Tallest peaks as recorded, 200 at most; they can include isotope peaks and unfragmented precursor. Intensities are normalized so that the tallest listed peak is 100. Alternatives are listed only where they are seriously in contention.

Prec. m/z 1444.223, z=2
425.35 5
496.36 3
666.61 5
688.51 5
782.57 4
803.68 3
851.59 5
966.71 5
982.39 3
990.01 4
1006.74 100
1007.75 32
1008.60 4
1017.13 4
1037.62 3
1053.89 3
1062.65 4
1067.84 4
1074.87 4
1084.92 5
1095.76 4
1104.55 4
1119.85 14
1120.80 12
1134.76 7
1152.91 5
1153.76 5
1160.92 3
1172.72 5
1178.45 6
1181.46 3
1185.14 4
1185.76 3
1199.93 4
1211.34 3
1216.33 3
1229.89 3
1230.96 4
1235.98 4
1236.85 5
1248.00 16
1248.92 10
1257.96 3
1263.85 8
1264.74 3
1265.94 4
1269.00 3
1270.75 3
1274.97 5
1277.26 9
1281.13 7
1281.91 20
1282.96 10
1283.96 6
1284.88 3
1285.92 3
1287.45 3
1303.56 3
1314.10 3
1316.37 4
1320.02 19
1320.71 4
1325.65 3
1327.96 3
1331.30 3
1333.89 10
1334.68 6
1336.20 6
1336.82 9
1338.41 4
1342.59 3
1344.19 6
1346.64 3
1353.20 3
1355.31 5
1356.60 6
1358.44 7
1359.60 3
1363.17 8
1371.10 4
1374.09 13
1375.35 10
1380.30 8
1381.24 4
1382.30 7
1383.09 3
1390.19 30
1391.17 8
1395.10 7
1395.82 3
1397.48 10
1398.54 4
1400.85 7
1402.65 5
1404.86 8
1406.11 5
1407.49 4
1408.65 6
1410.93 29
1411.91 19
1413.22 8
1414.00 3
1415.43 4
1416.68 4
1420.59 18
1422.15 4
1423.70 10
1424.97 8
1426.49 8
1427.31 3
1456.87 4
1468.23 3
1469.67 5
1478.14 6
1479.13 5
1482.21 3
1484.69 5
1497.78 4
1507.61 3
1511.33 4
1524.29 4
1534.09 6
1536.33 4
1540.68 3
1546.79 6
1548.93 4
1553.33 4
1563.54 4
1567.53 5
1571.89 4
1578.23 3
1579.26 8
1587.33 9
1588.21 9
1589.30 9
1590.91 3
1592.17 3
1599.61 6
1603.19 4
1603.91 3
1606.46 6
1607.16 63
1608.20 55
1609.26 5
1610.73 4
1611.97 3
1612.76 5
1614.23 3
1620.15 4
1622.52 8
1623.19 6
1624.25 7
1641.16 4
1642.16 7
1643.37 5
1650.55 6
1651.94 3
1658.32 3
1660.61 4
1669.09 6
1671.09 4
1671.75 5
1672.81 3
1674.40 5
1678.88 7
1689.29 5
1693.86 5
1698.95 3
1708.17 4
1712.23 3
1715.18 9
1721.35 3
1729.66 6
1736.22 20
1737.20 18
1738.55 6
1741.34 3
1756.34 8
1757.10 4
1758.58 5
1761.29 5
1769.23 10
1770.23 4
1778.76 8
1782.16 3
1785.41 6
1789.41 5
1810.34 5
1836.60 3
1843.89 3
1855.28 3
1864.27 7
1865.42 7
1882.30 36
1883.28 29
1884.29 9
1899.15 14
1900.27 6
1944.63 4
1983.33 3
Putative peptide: IGISLDGFWYEPVYQIPQDVAASYR (prob. 0.90)
Modifications: none | Theoretical neutral mass: 2886.4228 Da | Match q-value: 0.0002 | Source protein: beta-glucosidase (SELMODRAFT_151109, D8RYS2)
Fragment ions: 666.61: y_6, 1006.74: y_9, 1119.85: y_10, 1248.00: y_11, 1410.93: y_12, 1607.16: y_14, 1736.22: y_15, 1899.15: y_16, 803.68: b_8, 1152.91: b_10, 1281.91: b_11, 1478.14: b_13, 1641.16: b_14, 1769.23: b_15, 1882.30: b_16, 1134.76: b_10-H2O, 1263.85: b_11-H2O, 1864.27: b_16-H2O, 1007.75: y_9 M+1, 1120.80: y_10 M+1, 1248.92: y_11 M+1, 1264.74: b_11-H2O M+1, 1282.96: b_11 M+1, 1411.91: y_12 M+1, 1479.13: b_13 M+1, 1608.20: y_14 M+1, 1737.20: y_15 M+1, 1770.23: b_15 M+1, 1865.42: b_16-H2O M+1, 1883.28: b_16 M+1, 1900.27: y_16 M+1

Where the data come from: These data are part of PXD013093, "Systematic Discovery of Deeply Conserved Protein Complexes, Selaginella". Sample source (organism): Selaginella moellendorffii. Recorded for this sample: run type: fraction series; material: green tissue; extract: native protein extract, size exclusion chromatography; fraction: SEC fraction 20. enzyme=trypsin. Data were collected on Orbitrap Fusion Lumos. The fragment scans are low resolution (about ±0.5 m/z).